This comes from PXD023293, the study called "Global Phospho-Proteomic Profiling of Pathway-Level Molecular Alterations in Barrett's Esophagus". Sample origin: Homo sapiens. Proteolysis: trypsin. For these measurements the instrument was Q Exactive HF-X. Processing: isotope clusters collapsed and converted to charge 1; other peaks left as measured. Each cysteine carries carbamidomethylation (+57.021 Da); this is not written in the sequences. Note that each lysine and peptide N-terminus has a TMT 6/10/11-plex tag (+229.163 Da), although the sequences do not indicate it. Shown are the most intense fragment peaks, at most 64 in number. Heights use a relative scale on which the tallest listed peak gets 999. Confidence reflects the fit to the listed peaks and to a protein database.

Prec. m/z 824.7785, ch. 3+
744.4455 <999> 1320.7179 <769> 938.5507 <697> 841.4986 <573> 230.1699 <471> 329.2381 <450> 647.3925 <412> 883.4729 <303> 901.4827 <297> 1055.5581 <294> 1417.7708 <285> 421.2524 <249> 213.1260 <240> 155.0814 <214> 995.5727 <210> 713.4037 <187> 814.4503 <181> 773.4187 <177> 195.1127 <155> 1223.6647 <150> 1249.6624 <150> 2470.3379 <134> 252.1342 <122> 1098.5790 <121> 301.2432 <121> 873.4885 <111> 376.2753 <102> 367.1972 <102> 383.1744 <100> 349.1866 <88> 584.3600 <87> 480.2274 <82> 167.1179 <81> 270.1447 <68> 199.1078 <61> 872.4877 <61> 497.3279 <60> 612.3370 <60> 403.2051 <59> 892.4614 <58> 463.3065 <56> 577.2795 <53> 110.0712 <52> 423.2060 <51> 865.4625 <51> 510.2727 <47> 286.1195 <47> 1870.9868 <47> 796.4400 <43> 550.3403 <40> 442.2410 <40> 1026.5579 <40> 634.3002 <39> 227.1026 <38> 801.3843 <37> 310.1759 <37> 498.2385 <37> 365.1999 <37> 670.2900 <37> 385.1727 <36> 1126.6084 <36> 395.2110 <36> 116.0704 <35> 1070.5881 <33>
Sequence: VPASETSPGPPPMGPPPPSSK (firm, 99%)
Precursor error: +0.0 ppm | Bond coverage: 18 of 20 | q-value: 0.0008 | From protein: Steroid receptor RNA activator 1 (SRA1, Q9HD15) | Position in protein: 51-71 | Taxon: Homo sapiens | Measured neutral mass: 2471.314 Da | Order not fixed by the main ion series: P2-A3, P8-G9
Identified fragments:
internal-PG: 155.08
internal-PP-CO: 167.12
internal-PP: 195.11
intact tag: 230.17
internal-PGP: 252.13
internal-PMG: 286.12
a1: 301.24
b1: 329.24
internal-PGPP: 349.19
y1: 376.28
internal-PPMG: 383.17
internal-PASE: 385.17
y6^2: 421.25
internal-PPPM: 423.21
y2: 463.31
internal-PPPMG: 480.23
b3: 497.33
y3: 550.34
internal-PGPPPM: 577.28
b4: 584.36
y10^2: 612.34
y4: 647.39
b5: 713.40
y5: 744.45
b6-H2O: 796.44
b6: 814.45
y6: 841.50
a7: 873.49
b7-H2O: 883.47
b7: 901.48
y7: 938.55
y8: 995.57
b9: 1055.56
y9: 1126.61
y10: 1223.66
b11: 1249.66
y11: 1320.72
y12: 1417.77